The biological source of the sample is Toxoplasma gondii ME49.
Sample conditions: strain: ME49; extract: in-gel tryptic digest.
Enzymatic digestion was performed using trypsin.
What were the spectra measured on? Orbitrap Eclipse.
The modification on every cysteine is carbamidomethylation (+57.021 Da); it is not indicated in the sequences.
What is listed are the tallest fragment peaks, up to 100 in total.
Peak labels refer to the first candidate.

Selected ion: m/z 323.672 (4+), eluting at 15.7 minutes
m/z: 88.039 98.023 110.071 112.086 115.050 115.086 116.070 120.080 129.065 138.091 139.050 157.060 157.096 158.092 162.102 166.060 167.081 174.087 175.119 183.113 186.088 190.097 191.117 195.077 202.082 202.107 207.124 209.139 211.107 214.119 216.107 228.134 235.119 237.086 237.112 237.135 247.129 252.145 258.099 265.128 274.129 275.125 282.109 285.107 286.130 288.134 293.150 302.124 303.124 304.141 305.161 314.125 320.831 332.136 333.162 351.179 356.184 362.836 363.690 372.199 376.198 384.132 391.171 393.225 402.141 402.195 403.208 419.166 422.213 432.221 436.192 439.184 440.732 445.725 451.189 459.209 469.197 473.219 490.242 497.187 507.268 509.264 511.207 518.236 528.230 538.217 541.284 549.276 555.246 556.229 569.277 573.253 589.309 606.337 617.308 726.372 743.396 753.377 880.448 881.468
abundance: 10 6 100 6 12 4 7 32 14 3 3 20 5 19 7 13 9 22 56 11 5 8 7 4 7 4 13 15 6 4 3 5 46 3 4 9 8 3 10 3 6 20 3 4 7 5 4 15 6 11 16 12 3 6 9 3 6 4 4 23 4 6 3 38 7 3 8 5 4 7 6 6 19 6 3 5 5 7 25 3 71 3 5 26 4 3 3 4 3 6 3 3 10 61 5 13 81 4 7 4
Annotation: 175.12 -> y1; 393.23 -> y3; 507.27 -> y4; 606.34 -> y5; 743.40 -> y6; 372.20 -> y6++; 880.45 -> y7; 440.73 -> y7++; 228.13 -> b2; 549.28 -> b5; 158.09 -> y1-NH3; 305.16 -> y2-NH3; 376.20 -> y3-NH3; 490.24 -> y4-NH3; 589.31 -> y5-NH3; 726.37 -> y6-NH3; 363.69 -> y6-NH3++; 432.22 -> y7-NH3++; 211.11 -> b2-NH3; 174.09 -> int NS-CO; 186.09 -> int NA; 202.08 -> int NS; 207.12 -> int PH-CO; 209.14 -> int HV-CO; 214.12 -> int VN; 235.12 -> int PH; 237.14 -> int HV; 247.13 -> int HH-CO; 275.13 -> int HH; 351.18 -> int HVN; 422.21 -> int HVNA; 436.19 -> int NSPH; 459.21 -> int SPHH; 110.07 -> imm H; 112.09 -> imm R-NH3; 120.08 -> imm F
Leading candidate: LNSPHHVNAFR 99%
Molecular formula: C57H86N20O15 | Monoisotopic mass: 1290.6582 Da | Matched intensity: 66% | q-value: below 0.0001 | Protein's organism: Toxoplasma gondii | Neutral mass: 1290.659 Da | Order not shown by the fragments: L1-N2, S3-P4, A9-F10